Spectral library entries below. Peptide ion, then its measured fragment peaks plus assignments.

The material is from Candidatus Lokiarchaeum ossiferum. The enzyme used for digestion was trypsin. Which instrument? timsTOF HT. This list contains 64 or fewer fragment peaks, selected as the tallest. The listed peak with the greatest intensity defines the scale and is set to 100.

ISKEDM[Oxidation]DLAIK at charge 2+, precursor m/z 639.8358
260.192 5 y(2)
329.220 7 b(3)
342.124 8
373.170 5 int. KED
440.243 5 b(4)-H2O
442.257 7
444.318 5 y(4)
458.260 6 b(4)
464.243 7
498.765 7
508.277 6
508.784 7
510.252 6
526.271 10
531.268 6 y(9)-NH3++
535.768 8
539.781 46 y(9)++
540.290 5
540.793 8
542.289 7
548.760 8
551.288 5 y(10)-CH4SO++
551.794 6 y(10)-CH4SO++ isotope
551.801 6
565.779 9
573.286 5 b(5)
583.276 7
583.294 100 y(10)++
584.811 5
588.787 6
594.823 6
607.833 39 precursor-CH4SO++
607.848 14
608.817 7
614.394 6
622.314 6
622.781 7
630.592 7
630.831 7 precursor-H2O++
677.652 5
706.381 10 y(6)
730.301 5
748.322 12
773.376 18
804.343 6
807.311 5
819.354 11
821.393 9 y(7)
822.424 6
835.348 12 b(7)
886.448 8 y(8)-CH4SO
887.460 9
896.429 6
907.398 5
950.446 37 y(8)
950.465 6
951.464 6
1014.564 5
1019.465 18 b(9)
1019.483 8
1020.476 23 b(9) isotope
1079.552 7
1132.566 11 b(10)
1166.585 6
Certainty: very high, 99%

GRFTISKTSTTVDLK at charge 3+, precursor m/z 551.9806
198.097 18
415.241 28
423.877 25
438.721 16
441.709 18
446.261 25 b(8)++
462.258 14
481.987 100
481.997 17
483.217 13
484.288 12
490.270 14
494.942 19
497.293 12
503.275 17
513.778 16
531.300 24 b(10)-H2O++
534.177 15
540.298 23 b(10)++
542.280 13
543.767 13
545.978 42 precursor-H2O+++
562.818 21
566.290 19
569.258 16
570.917 19
575.333 17 b(5)
576.324 13
584.794 18
591.818 17
603.967 18
609.981 18
618.335 13
629.035 17
630.334 18
630.819 13
634.374 27
635.343 14
639.825 15
642.323 49
642.639 19
642.649 26
662.360 42 b(6)
673.365 16
676.379 21 y(6)
678.870 14
682.341 14
688.849 13 b(13)-H2O++
697.869 27 b(13)++
698.370 65
754.872 23
757.936 16
767.411 13
790.452 20 b(7)
792.466 22
798.375 13
806.896 24
841.893 22
853.378 14
864.457 21 y(8)
870.929 24
914.453 56
914.476 15
1100.533 14
Certainty: very high, 99%